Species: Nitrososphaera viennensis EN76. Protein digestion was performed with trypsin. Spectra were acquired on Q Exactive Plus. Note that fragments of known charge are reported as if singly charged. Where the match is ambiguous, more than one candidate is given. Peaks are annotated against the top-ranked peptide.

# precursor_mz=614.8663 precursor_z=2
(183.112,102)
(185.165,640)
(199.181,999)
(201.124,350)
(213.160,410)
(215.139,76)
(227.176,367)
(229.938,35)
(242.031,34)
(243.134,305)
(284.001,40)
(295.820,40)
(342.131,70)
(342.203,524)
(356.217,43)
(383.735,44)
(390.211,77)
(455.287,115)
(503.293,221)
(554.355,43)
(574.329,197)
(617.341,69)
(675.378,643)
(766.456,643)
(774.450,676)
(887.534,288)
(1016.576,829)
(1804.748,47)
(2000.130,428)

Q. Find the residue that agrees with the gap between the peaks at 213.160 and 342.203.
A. With a residue mass of 129.043, glutamate (E) matches the gap of 129.043.

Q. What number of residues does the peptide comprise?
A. 12 residues.

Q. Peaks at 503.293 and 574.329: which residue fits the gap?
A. Gap 71.036: alanine (A), residue mass 71.037.

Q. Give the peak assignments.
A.
* 390.211 = y4
* 503.293 = y5 +L
* 574.329 = y6 +A
* 675.378 = y7 +T
* 774.450 = y8 +V
* 887.534 = y9 +I
* 1016.576 = y10 +E
* 213.160 = b2 +VI
* 342.203 = b3 +E
* 455.287 = b4 +I
* 554.355 = b5 +V
* 185.165 = a2
* 183.112 = internal-VT-H2O
* 201.124 = internal-VT
* 215.139 = internal-IE-CO
* 243.134 = internal-IE
* 356.217 = internal-IEI

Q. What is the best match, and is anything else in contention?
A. VIEIVTALASGR (near certain, 99%)

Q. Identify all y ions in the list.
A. y4, y5, y6, y7, y8, y9 and y10.

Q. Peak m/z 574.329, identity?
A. mz=574.329; ion=y6; description=the last 6 residues (ALASGR), charge 1+

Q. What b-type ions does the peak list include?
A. b2, b3, b4 and b5.

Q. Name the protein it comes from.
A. Putative AAA+ ATPase associated with various cellular activities (NVIE_006870, A0A060HNY1), residues 518 to 529.